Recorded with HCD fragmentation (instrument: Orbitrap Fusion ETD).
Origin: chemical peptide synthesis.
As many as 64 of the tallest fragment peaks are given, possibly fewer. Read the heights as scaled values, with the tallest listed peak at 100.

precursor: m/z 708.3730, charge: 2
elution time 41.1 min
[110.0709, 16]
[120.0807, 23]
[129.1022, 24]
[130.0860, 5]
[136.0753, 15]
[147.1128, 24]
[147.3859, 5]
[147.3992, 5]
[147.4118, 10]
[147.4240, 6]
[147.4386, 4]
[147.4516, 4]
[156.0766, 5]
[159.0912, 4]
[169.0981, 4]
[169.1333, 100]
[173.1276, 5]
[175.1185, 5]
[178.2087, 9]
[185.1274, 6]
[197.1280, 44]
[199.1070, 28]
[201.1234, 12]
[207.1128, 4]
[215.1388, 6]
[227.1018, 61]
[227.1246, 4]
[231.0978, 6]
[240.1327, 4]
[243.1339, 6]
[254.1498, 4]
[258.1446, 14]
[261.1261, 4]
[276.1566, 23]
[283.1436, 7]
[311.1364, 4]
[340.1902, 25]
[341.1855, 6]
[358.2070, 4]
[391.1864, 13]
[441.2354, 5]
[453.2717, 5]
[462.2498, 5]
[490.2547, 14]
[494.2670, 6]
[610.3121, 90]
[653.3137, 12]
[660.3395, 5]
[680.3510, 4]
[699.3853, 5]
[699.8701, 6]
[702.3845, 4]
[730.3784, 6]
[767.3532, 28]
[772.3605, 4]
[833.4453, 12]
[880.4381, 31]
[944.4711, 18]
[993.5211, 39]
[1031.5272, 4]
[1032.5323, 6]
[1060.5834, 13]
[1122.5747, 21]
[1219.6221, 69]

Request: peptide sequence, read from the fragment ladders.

The precursor m/z of 708.3730 at charge 2+ translates to a neutral mass of 1414.731 Da.

The y ladder begins at 19.018 (water plus a proton) and is read from the C-terminus:
y1 147.1128: +128.0950 = K
y2 276.1566: +129.0438 = E
y3 391.1864: +115.0298 = D
y4 490.2547: +99.0683 = V
y5 653.3137: +163.0590 = Y
y6 767.3532: +114.0395 = N
y7 880.4381: +113.0849 = L/I
y8 993.5211: +113.0830 = L/I
y9 1122.5747: +129.0536 = E
y10 1219.6221: +97.0474 = P
From the last y ion up to MH+: 196.12 = a mass that would fit P + V

These singly charged ions give only part of the sequence: (196.12 Da)PELLNYVDEK. Leu and Ile weigh the same, so both are written L.

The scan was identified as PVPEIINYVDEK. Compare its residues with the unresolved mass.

196.12: PV, 196.121 by calculation
Peptide mass: 1414.734 Da (calculated).

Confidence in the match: 0.99
Ion assignments: 147.1128 is y1 | 276.1566 is y2 | 391.1864 is y3 | 490.2547 is y4 | 653.3137 is y5 | 767.3532 is y6 | 880.4381 is y7 | 993.5211 is y8 | 1122.5747 is y9 | 1219.6221 is y10 | 610.3121 is y10(2+) | 197.1280 is b2 | 129.1022 is y1-18 | 130.0860 is y1-17 | 258.1446 is y2-18 | 169.1333 is a2 | 699.8701 is p-17(2+) | 199.1070 is int. PE-28 | 215.1388 is int. EI-28 | 227.1018 is int. PE | 243.1339 is int. EI | 340.1902 is int. PEI | 453.2717 is int. PEII | 730.3784 is int. PEIINY | 136.0753 is immonium Y